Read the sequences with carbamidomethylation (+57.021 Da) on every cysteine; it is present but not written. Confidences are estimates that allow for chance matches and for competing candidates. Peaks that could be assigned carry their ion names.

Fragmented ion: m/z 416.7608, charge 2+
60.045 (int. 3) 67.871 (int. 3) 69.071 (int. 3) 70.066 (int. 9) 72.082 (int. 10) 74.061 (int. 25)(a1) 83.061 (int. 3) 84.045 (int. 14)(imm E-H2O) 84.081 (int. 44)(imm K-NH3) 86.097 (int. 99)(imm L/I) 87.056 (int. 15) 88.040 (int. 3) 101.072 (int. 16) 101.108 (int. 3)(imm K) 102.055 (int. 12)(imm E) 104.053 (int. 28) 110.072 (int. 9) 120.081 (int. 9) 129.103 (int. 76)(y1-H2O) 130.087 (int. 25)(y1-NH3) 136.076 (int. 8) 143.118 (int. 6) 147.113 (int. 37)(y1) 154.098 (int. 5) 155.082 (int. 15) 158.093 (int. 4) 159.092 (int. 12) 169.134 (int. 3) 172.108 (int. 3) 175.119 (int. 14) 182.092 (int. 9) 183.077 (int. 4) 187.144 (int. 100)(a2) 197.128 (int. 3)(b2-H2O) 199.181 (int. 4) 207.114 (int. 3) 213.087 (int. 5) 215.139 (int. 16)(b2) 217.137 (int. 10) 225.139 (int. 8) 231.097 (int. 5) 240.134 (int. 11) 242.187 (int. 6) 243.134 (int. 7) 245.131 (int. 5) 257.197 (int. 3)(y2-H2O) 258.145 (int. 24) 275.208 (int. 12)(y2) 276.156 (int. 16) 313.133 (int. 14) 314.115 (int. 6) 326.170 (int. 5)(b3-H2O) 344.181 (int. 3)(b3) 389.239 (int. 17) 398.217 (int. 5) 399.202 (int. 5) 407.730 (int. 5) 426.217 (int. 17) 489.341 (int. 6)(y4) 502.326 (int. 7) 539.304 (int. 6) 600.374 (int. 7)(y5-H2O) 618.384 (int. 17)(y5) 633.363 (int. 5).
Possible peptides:
1. TIETIKK [0.90]
Mods: none; Molecular formula: C37H69N9O12; Calculated mass: 831.5066 Da; Explained intensity: 57%; Bonds covered: 4 of 6; Measured neutral mass: 831.507 Da; Cleavage: one end was not made by the enzyme; Order not fixed by the main ion series: T1-I2, T4-I5

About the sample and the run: Digestion enzyme: trypsin. MS2 spectra: HCD, acquired on Q Exactive.